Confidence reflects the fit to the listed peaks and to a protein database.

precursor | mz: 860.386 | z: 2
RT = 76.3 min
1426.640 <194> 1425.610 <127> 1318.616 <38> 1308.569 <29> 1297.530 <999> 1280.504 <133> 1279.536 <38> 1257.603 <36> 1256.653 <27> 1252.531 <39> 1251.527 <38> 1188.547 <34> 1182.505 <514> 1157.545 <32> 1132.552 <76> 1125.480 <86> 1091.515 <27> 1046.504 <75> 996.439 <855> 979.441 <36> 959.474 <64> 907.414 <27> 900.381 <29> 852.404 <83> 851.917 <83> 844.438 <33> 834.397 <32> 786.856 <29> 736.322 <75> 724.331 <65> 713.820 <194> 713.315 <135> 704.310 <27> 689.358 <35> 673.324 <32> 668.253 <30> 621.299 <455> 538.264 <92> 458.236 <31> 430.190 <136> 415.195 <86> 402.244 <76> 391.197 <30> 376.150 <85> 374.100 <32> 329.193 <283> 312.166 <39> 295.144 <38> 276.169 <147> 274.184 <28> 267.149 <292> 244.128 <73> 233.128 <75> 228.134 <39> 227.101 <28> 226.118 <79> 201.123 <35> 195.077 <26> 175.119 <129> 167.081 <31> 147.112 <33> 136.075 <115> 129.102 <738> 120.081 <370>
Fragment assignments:
- 175.12: y1 +R
- 329.19: y3 +GP
- 458.24: y4 +E
- 621.30: y5 +Y
- 736.32: y6 +D
- 996.44: y8 +PY
- 1125.48: y9 +E
- 1182.51: y10 +G
- 1297.53: y11 +N(deam)
- 713.32: y12^2 +K
- 786.86: y13^2 +F
- 295.14: b2 +FF
- 538.26: b4 +KN(deam)
- 724.33: b6 +GE
- 312.17: y3-NH3
- 1280.50: y11-NH3
- 704.31: y12-H2O^2
- 267.15: a2
- 227.10: internal-EP
- 244.13: internal-KN(deam)
- 276.17: internal-FK
- 376.15: internal-PYD
- 391.20: internal-FKN(deam)
- 430.19: internal-KN(deam)GE
- 668.25: internal-PYDYE
- 120.08: Imm-F
- 136.08: Imm-Y
- 713.82: y12^2+i
Possible peptides:
- FFKN(deam)GEPYDYEGPR [0.99]
Explained intensity: 68% | Backbone bonds with an ion: 11 of 13 | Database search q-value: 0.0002 | Taxon: Mytilus edulis | Precursor neutral mass: 1718.757 Da | Residues whose order the peaks leave open: P7-Y8, G12-P13

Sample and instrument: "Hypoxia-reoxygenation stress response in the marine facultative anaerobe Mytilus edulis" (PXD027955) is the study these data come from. Sample source (organism): Mytilus edulis. Sample conditions: material: digestive gland mitochondria; extract: phosphoprotein enrichment; treatment: hypoxia-reoxygenation (10 min anoxia, 15 min reoxygenation). Proteins were subjected to digestion with trypsin. Instrument for these spectra: Q Exactive.